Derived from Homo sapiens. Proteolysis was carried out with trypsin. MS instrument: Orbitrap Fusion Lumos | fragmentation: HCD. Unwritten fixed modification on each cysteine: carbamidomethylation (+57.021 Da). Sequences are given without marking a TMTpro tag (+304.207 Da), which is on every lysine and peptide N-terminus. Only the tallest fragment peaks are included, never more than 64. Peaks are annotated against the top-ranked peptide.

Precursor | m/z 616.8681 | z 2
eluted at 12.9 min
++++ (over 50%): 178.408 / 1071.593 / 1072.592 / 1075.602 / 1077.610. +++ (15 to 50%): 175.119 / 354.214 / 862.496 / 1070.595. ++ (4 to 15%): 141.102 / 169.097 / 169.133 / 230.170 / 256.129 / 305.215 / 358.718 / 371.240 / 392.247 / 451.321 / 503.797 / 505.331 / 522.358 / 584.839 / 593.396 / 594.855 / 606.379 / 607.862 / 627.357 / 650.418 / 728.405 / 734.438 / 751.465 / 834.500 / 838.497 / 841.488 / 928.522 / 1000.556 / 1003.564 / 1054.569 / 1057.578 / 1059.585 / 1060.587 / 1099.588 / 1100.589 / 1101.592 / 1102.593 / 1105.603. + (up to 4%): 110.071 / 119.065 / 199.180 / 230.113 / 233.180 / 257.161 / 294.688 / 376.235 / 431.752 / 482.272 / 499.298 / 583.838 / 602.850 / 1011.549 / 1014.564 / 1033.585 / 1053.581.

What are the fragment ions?
175.119 is y1 +R | 371.240 is y3 +PV | 499.298 is y4 +Q | 627.357 is y5 +Q | 728.405 is y6 +T | 841.488 is y7 +L | 392.247 is b1 +S | 505.331 is b2 +L | 606.379 is b3 +T | 734.438 is b4 +Q | 862.496 is b5 +Q | 257.161 is y2-NH3 | 354.214 is y3-NH3 | 482.272 is y4-NH3 | 834.500 is a5 | 607.862 is precursor-H2O^2 | 305.215 is intact tag

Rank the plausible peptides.
SLTQQPVR
Chance of being right: 0.99
Other candidates: none